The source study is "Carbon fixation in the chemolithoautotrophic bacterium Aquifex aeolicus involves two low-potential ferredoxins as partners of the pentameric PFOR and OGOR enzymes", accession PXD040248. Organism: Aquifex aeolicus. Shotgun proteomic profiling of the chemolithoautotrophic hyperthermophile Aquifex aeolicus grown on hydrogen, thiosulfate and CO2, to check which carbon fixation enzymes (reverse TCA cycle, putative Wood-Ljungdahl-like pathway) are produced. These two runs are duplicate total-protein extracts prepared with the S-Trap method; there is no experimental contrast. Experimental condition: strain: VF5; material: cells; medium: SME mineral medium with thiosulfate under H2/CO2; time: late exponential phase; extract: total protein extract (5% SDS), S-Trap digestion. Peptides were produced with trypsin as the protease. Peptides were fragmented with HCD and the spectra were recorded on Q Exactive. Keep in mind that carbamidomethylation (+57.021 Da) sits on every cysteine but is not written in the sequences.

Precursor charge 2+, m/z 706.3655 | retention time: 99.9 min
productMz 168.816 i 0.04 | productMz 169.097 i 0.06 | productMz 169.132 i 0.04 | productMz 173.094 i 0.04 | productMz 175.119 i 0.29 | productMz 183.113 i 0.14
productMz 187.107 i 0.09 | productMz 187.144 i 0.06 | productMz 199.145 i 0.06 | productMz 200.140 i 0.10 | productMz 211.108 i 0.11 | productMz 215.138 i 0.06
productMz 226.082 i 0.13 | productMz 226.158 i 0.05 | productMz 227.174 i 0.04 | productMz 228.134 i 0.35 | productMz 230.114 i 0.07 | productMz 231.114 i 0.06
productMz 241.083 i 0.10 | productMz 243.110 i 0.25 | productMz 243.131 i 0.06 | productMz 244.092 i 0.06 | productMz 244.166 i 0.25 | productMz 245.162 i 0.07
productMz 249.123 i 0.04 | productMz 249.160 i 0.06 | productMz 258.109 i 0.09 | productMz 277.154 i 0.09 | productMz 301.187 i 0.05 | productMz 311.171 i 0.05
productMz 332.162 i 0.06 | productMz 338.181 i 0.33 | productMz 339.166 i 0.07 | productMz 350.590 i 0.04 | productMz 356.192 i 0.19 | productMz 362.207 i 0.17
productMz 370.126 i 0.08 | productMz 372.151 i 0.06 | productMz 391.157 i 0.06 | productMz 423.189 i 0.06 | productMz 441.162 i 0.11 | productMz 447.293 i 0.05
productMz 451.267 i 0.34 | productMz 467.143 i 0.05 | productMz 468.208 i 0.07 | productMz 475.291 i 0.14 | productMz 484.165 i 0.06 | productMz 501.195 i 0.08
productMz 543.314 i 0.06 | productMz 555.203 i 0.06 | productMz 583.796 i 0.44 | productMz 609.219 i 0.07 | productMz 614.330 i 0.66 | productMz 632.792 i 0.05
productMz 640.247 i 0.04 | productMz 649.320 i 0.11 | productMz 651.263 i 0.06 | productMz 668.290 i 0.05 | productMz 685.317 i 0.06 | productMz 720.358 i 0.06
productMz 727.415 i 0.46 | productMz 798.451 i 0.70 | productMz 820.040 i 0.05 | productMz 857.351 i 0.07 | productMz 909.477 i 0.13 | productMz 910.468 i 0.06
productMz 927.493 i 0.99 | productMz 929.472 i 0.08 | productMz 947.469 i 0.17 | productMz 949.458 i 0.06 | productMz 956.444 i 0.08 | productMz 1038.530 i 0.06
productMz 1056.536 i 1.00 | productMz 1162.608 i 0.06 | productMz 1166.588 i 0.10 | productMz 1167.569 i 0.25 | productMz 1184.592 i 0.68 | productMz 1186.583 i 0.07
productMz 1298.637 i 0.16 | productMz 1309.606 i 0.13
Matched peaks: y(1) at 175.119 | y(2) at 338.181 | y(3) at 451.267 | y(4) at 614.330 | y(5) at 727.415 | y(6) at 798.451 | y(7) at 927.493 | y(8) at 1056.536 | y(9) at 1184.592 | y(10) at 1298.637 | b(2) at 228.134 | b(3) at 356.192 | b(6) at 685.317 | y(7)-H2O at 909.477 | y(7)-NH3 at 910.468 | y(8)-H2O at 1038.530 | y(9)-H2O at 1166.588 | y(9)-NH3 at 1167.569 | y(9)-H2O^2 at 583.796 | b(2)-NH3 at 211.108 | b(3)-NH3 at 339.166 | b(4)-NH3 at 468.208 | b(6)-NH3 at 668.290 | a(2) at 200.140 | internal-QE-CO at 230.114 | internal-NQ at 243.110 | internal-LY-CO at 249.160 | internal-QE at 258.109 | internal-LY at 277.154 | internal-NQE at 372.151 | internal-NQEE at 501.195
Candidates:
* INQEEALYLYR (99%)
PTMs: none
Formula: C64H98N16O20
Theoretical neutral mass: 1410.7143 Da
Bonds covered: 10 of 10
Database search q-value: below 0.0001
Protein match: Aminodeoxyfutalosine synthase (mqnE, O66888)
Location: 30-40
Neutral mass: 1410.716 Da
Residues the ladder does not order: none